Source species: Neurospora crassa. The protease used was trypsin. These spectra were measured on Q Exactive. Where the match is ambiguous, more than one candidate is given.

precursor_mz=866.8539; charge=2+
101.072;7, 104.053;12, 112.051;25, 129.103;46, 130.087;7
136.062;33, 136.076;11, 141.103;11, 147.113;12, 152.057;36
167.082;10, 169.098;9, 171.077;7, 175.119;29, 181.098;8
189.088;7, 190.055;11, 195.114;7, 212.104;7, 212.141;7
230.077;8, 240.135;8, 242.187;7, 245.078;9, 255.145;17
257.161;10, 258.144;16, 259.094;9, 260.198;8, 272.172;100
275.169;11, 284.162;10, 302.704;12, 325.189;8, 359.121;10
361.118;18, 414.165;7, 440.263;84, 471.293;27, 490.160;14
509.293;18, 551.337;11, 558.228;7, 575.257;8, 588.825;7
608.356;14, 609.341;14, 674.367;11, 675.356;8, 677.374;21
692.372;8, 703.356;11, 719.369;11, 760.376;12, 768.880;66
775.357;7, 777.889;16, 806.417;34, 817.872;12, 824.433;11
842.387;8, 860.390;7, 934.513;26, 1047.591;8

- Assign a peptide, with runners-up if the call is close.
  MGGDELKES[Phospho]VS[Phospho]PAPR 0.99

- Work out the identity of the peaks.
  175.119: y1
272.172: y2
440.263: y4
361.118: b4
490.160: b5
860.390: b8
255.145: y2-NH3
608.356: y6-H3PO4
775.357: y7-H3PO4
817.872: parent-H3PO4++
230.077: int. GGD
359.121: int. GGDE
104.053: Imm-M

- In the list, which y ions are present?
  y1, y2 and y4.

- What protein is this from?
  Dynein light chain (NCU02610, V5IRH6), residues 1 to 15.